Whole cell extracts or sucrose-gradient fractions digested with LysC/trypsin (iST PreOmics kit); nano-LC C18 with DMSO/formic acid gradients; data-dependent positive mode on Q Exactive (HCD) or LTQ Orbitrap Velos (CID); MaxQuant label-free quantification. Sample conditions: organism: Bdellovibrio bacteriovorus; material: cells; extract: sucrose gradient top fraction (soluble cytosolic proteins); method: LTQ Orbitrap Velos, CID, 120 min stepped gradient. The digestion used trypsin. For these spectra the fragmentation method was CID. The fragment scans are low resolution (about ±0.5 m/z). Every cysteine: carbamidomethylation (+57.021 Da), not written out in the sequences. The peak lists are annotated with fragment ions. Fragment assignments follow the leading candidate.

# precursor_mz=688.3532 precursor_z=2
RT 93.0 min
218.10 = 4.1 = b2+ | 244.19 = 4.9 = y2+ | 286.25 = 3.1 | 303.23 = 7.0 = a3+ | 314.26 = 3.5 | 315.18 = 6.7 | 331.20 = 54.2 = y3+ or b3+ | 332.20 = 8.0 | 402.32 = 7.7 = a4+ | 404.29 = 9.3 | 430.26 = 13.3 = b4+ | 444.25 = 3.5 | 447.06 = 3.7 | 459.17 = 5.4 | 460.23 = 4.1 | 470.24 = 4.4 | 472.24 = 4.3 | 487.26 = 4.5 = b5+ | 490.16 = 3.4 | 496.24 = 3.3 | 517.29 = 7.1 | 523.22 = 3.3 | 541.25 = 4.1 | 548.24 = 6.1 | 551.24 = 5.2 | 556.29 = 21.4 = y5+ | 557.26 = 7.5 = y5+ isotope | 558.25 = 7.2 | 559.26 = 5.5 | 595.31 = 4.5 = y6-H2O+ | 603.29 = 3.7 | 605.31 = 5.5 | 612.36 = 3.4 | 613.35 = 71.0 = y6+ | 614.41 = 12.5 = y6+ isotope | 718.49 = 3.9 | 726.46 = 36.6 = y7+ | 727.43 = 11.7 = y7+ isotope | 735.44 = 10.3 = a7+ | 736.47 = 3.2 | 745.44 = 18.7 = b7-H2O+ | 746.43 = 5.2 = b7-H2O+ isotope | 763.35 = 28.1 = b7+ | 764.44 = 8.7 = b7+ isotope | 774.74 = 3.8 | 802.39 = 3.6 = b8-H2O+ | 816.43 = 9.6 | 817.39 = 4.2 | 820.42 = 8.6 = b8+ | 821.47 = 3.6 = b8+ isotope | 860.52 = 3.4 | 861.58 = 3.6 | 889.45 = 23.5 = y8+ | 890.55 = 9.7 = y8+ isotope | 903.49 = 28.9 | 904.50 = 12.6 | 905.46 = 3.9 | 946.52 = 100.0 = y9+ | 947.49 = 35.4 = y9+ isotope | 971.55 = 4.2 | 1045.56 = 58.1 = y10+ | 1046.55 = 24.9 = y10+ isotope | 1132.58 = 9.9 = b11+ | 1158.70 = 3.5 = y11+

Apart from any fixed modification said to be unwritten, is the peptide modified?
No reportable modification.

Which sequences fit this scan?
  CGIVGYLGPQSPK	very strong